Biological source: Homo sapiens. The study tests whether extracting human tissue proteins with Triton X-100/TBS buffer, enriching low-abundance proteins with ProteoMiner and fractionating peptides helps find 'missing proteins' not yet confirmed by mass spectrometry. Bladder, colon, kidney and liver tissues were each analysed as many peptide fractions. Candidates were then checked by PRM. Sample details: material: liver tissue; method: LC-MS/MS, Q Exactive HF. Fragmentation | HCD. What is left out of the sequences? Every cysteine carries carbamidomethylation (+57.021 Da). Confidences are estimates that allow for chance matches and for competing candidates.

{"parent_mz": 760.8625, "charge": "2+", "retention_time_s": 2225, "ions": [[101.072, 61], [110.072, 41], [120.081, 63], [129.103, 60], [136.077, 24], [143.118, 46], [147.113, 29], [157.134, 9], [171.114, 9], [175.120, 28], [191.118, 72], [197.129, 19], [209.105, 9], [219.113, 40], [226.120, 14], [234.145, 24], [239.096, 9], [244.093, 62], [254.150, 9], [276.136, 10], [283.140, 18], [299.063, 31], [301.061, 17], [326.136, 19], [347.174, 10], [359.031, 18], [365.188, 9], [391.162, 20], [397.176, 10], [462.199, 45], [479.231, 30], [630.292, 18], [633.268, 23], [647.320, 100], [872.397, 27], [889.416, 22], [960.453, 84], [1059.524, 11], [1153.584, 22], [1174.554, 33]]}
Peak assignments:
147.113 → y1 +K
234.145 → y2 +S
365.188 → y3 +M
479.231 → y4 +N
647.320 → y6 +PA
889.416 → y8 +QN
960.453 → y9 +A
1059.524 → y10 +V
1174.554 → y11 +D
219.113 → b2 +AF
347.174 → b3 +Q
462.199 → b4 +D
129.103 → y1-H2O
630.292 → y6-NH3
872.397 → y8-NH3
191.118 → a2
143.118 → internal VA-CO
171.114 → internal VA
244.093 → internal QD
276.136 → internal FQ
283.140 → internal NPA
391.162 → internal FQD
101.072 → Q immonium
120.081 → F immonium
Interpretation: AFQDVAQNPANMSK [99%]
Modified residues: none
Elemental formula: C64H101N19O22S
Monoisotopic mass: 1519.7089 Da
Intensity explained: 75%
Cleavages seen: 10 of 13
Neutral mass: 1519.710 Da
Order not fixed by the main ion series: A1-F2, Q7-N8, P9-A10